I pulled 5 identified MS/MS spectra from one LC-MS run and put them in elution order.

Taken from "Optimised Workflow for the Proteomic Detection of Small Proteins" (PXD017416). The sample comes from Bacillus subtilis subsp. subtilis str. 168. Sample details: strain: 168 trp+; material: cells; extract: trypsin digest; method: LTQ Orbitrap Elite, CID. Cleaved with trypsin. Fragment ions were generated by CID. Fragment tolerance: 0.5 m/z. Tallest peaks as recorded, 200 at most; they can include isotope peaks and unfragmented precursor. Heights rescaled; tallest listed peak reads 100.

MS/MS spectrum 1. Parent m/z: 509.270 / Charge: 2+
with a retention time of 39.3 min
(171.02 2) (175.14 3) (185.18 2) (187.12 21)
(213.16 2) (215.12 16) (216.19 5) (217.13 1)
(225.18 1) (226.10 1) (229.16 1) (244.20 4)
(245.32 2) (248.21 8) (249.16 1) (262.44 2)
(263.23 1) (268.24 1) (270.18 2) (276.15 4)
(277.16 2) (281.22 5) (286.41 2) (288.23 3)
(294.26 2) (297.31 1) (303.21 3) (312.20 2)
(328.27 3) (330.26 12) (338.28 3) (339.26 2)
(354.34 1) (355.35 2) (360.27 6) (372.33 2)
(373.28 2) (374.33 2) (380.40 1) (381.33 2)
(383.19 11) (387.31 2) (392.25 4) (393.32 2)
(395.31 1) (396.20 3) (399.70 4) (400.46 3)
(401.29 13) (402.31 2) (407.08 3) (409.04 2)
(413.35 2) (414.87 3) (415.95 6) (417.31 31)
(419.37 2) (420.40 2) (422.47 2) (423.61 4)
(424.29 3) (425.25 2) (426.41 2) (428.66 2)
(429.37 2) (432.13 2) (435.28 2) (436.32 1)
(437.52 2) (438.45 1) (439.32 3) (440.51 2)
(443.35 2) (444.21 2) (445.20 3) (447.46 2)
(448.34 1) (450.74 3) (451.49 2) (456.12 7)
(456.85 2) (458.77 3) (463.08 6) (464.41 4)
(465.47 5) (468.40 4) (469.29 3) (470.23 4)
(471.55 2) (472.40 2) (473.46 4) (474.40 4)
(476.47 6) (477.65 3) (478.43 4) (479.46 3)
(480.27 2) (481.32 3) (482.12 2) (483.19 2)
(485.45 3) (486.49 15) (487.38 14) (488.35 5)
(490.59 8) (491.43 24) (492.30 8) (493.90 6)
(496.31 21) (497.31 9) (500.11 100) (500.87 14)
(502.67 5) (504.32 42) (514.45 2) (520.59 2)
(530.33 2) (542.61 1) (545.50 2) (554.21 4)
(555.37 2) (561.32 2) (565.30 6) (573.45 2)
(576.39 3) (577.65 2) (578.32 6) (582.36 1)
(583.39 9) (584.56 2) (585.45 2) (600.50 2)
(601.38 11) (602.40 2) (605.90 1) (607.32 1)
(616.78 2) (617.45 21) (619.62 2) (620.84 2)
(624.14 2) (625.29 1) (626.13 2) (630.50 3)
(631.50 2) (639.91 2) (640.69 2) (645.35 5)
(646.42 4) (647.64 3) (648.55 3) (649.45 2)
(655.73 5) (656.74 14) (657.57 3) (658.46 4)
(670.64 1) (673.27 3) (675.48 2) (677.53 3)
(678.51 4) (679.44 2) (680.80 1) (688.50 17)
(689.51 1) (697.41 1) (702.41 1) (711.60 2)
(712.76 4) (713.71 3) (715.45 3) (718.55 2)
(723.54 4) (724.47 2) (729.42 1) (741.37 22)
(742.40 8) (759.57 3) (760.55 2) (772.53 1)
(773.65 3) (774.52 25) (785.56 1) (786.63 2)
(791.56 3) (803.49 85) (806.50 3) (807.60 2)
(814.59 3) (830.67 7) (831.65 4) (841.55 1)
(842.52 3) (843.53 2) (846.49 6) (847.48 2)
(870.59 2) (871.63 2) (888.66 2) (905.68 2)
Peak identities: 175.14 (y1), 187.12 (a2), 215.12 (b2), 303.21 (y2), 330.26 (b3), 360.27 (y3), 373.28 (a4), 383.19 (b4-H2O), 401.29 (b4), 402.31 (b4 isotope), 417.31 (y4), 496.31 (b5-H2O), 497.31 (b5-H2O isotope), 500.11 (p-H2O++), 504.32 (y5), 583.39 (b6-H2O), 584.56 (b6-H2O isotope), 601.38 (b6), 602.40 (b6 isotope), 617.45 (y6), 658.46 (b7), 688.50 (y7), 689.51 (y7 isotope), 715.45 (b8), 803.49 (y8)
Interpretation: TLDALSGGQR
Match probability: 99%
PTMs: none
Theoretical neutral mass: 1016.5251 Da

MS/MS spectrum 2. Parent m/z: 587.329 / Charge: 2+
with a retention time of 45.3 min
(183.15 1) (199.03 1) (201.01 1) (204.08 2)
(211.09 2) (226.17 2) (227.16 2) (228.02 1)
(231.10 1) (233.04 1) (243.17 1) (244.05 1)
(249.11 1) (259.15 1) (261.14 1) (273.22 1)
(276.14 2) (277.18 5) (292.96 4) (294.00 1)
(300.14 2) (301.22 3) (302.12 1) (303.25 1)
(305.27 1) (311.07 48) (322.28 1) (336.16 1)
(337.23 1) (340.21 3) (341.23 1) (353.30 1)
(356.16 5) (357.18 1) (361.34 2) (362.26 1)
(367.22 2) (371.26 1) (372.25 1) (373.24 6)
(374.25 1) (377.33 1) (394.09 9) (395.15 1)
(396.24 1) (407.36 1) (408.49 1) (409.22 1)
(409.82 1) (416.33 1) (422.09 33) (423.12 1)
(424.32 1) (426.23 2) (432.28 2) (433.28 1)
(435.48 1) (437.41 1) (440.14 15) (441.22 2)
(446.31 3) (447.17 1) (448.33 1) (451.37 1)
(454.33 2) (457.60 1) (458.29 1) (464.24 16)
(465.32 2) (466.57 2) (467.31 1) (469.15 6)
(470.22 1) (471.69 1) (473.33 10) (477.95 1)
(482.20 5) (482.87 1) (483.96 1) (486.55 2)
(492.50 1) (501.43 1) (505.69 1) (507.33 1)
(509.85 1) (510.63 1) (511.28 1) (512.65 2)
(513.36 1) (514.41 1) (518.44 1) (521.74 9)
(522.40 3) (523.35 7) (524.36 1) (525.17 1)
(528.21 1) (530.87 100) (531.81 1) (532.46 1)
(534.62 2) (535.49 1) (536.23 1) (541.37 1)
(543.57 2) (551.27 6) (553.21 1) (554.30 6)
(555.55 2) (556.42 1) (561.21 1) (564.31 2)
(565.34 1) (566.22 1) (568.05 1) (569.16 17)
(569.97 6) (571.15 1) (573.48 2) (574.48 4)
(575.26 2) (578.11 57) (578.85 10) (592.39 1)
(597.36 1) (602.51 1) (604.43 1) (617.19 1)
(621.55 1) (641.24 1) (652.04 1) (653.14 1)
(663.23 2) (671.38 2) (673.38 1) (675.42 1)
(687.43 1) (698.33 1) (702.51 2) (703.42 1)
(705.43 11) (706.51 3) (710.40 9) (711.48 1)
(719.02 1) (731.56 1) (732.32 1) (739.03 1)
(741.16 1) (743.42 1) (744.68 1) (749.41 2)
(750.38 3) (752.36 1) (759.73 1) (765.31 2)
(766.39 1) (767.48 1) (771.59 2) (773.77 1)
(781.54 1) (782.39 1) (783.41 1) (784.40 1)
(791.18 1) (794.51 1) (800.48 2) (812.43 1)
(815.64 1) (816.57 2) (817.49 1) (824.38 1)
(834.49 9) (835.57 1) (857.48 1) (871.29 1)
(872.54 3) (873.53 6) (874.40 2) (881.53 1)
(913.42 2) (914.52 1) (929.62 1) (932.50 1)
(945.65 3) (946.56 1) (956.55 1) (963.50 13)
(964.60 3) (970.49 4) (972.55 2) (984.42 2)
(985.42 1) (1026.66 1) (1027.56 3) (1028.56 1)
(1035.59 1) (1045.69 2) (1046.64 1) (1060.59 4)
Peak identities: 340.21 (b3), 446.31 (y4-H2O), 447.17 (y4-H2O isotope), 464.24 (y4), 465.32 (y4 isotope), 469.15 (b4), 470.22 (b4 isotope), 473.33 (y8-H2O++), 521.74 (y9-H2O++), 530.87 (y9++), 554.30 (a5), 578.11 (p-H2O++), 705.43 (y6), 706.51 (y6 isotope), 710.40 (b6), 711.48 (b6 isotope), 834.49 (y7), 835.57 (y7 isotope), 963.50 (y8), 964.60 (y8 isotope), 970.49 (b8), 1027.56 (b9), 1028.56 (b9 isotope), 1060.59 (y9)
Interpretation: LPEELKPYGK
Match probability: 99%
PTMs: none
Theoretical neutral mass: 1172.6441 Da

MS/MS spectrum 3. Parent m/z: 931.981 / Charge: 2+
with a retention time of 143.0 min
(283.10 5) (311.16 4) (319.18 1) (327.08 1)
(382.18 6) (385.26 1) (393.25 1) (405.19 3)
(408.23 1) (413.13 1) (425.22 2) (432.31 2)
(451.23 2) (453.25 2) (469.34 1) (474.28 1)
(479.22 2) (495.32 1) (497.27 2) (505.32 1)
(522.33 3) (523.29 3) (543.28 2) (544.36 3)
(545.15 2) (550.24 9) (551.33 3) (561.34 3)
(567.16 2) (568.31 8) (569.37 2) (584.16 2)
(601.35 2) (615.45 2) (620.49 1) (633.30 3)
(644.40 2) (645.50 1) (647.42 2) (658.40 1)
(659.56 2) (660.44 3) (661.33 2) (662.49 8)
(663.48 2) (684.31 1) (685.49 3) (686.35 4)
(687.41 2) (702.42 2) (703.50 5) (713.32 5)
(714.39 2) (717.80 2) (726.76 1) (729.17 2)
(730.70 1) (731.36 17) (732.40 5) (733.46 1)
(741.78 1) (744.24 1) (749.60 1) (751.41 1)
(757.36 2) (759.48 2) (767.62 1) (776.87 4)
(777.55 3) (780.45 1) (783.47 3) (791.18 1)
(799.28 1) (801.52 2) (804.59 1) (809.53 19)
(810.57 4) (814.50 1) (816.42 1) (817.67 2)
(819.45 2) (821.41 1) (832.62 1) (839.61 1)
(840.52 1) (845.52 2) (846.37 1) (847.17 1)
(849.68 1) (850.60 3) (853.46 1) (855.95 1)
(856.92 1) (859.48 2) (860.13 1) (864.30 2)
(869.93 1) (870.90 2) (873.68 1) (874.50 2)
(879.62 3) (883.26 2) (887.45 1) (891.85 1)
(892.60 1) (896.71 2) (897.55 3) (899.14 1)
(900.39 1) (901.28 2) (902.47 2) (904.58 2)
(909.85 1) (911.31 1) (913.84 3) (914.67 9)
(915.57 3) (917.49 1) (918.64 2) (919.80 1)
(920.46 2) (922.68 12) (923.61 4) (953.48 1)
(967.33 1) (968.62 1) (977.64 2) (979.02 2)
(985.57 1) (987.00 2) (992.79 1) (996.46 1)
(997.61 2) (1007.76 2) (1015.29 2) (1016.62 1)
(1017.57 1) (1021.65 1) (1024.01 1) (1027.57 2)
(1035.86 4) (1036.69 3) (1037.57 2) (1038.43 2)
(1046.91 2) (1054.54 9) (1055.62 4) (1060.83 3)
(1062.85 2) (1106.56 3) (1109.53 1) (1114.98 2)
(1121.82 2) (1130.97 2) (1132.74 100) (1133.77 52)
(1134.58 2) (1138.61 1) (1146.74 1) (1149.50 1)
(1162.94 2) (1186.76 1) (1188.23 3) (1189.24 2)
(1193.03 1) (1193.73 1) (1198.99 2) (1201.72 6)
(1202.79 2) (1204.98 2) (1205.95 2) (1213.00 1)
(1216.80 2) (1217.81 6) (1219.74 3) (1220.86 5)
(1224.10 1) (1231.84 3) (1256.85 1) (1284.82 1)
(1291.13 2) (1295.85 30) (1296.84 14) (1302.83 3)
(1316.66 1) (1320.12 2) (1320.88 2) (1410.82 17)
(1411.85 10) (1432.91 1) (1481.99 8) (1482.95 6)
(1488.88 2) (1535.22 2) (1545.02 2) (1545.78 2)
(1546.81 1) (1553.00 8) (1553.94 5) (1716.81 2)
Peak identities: 311.16 (b2), 382.18 (b3), 544.36 (y5-NH3), 550.24 (b5-H2O), 561.34 (y5), 568.31 (b5), 569.37 (b5 isotope), 644.40 (y6-H2O), 662.49 (y6), 663.48 (y6 isotope), 713.32 (b6-H2O), 714.39 (b6-H2O isotope), 731.36 (b6), 732.40 (b6 isotope), 809.53 (y7), 850.60 (y15++), 922.68 (y8), 1054.54 (b9), 1055.62 (b9 isotope), 1132.74 (y10), 1133.77 (y10 isotope), 1201.72 (b10), 1202.79 (b10 isotope), 1295.85 (y11), 1296.84 (y11 isotope), 1302.83 (b11), 1410.82 (y12), 1411.85 (y12 isotope), 1481.99 (y13), 1482.95 (y13 isotope), 1553.00 (y14), 1553.94 (y14 isotope), 1716.81 (b15)
Interpretation: YFAADYPLLFTEITAK
Match probability: 99%
PTMs: none
Theoretical neutral mass: 1861.9502 Da

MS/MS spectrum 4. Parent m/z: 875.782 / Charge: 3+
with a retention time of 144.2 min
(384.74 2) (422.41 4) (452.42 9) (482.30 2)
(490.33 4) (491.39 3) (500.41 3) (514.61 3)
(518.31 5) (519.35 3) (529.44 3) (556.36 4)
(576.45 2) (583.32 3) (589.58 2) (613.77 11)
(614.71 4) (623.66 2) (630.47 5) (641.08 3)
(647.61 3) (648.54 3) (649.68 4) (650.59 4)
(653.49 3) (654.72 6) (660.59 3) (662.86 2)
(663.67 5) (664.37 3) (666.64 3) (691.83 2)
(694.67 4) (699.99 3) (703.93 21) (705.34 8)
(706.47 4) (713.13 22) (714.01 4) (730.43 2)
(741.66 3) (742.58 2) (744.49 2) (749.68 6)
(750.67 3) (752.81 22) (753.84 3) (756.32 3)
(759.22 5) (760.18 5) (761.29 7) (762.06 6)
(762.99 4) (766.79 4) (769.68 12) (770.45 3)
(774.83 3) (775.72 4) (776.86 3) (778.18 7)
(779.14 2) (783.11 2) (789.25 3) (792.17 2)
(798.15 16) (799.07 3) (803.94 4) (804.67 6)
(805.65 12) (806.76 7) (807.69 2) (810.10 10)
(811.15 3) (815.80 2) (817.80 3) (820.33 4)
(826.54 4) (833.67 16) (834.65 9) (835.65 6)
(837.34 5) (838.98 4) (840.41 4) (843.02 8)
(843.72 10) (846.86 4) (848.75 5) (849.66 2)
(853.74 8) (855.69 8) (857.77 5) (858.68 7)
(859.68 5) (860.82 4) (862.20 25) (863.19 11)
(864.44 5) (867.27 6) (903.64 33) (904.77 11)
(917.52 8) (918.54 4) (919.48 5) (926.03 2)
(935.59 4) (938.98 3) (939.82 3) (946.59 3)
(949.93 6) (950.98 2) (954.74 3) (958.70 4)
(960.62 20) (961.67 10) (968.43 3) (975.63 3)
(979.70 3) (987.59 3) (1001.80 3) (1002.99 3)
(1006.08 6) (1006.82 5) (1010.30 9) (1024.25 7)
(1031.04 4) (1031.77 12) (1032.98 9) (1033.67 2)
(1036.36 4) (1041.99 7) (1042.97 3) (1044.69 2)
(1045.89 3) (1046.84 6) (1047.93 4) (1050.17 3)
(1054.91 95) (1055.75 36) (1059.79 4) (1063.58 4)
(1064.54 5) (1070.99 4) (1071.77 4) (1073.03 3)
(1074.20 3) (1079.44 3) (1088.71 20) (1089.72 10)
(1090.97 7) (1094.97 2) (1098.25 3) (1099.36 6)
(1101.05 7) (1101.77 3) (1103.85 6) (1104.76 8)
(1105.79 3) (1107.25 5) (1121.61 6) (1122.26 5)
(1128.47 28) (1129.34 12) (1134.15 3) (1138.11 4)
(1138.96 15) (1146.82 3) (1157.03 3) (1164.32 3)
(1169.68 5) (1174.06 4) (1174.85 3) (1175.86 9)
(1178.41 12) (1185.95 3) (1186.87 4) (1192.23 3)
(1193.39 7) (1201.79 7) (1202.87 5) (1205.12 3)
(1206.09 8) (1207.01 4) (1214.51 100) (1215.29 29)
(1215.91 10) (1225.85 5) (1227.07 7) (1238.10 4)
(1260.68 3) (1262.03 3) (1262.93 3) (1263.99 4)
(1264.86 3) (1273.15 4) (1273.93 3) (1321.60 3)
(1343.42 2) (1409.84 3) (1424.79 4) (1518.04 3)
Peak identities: 703.93 (b12-H2O++), 713.13 (b12++), 752.81 (y15++), 769.68 (b13++), 798.15 (b14++), 833.67 (b15++), 960.62 (y9), 1010.30 (b19-H2O++), 1031.77 (y10 or y20++), 1088.71 (y11), 1089.72 (y11 isotope), 1121.61 (b9), 1178.41 (b10), 1201.79 (y12), 1202.87 (y12 isotope), 1424.79 (b12)
Interpretation: (+42.01)-M(+15.99)NLFNTLTQGFVLGAANADKVTNK
Match probability: 90%
PTMs: acetylation on the N-terminus and oxidation on M1
Theoretical neutral mass: 2624.3268 Da

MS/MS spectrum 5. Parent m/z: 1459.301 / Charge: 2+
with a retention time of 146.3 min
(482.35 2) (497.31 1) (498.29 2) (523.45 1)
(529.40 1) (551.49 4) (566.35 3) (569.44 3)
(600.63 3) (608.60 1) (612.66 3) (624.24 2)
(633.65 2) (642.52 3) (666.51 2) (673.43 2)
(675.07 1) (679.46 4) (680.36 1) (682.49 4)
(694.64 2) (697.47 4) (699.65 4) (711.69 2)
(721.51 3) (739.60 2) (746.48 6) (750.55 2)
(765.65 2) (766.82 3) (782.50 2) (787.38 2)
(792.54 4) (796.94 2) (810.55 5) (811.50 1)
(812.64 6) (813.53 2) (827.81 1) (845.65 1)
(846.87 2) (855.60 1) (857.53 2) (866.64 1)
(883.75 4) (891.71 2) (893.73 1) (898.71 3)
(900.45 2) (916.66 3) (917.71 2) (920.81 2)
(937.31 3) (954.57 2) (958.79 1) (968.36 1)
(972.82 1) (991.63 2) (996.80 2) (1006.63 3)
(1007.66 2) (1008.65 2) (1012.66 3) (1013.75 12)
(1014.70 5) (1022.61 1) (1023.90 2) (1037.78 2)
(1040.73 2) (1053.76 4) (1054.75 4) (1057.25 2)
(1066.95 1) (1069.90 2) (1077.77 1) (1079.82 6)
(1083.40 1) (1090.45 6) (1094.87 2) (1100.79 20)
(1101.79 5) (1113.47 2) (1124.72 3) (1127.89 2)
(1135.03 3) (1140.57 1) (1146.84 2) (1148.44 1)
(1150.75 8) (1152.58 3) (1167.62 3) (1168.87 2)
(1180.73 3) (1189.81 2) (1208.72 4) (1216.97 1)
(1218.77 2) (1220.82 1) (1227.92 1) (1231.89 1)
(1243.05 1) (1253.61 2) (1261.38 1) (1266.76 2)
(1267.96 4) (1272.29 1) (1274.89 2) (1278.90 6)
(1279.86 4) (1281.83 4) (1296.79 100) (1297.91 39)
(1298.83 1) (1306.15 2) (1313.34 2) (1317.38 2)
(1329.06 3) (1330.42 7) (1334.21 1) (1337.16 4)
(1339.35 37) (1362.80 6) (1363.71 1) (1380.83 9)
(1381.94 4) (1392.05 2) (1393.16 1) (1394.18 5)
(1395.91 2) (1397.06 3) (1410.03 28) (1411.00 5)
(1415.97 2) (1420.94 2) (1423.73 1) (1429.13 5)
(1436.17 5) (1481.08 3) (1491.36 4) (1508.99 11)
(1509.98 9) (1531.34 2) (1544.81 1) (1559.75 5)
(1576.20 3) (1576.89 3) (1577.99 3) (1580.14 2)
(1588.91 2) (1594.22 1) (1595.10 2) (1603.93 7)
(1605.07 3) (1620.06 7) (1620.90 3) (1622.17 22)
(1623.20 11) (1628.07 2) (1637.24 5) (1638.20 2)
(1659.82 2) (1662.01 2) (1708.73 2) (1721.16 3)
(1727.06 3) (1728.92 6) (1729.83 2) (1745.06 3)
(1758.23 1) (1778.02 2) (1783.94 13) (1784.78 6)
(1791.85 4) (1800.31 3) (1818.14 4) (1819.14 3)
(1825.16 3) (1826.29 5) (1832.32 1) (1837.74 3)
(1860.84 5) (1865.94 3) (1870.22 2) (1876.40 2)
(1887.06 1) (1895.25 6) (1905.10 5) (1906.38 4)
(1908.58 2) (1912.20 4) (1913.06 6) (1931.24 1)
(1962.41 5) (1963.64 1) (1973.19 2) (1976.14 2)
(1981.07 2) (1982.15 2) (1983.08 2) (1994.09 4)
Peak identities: 721.51 (b7-H2O), 746.48 (y6), 792.54 (b8-H2O), 810.55 (b8), 811.50 (b8 isotope), 898.71 (y8-H2O), 916.66 (y8), 917.71 (y8 isotope), 1013.75 (y9), 1014.70 (y9 isotope), 1100.79 (y10), 1101.79 (y10 isotope), 1278.90 (y12-H2O), 1281.83 (b12), 1296.79 (y12), 1297.91 (y12 isotope), 1410.03 (y13 or b13), 1508.99 (y14 or b14), 1620.06 (y15-NH3), 1620.90 (y15-NH3 isotope), 1622.17 (b15), 1623.20 (b15 isotope), 1783.94 (y16), 1784.78 (y16 isotope), 1800.31 (b17-H2O), 1818.14 (b17), 1819.14 (b17 isotope), 1895.25 (y17-NH3), 1905.10 (b18), 1912.20 (y17)
Interpretation: GALPTWLAPVQFQVIPVSPAVHLDYAK
Match probability: 99%
PTMs: none
Theoretical neutral mass: 2916.5902 Da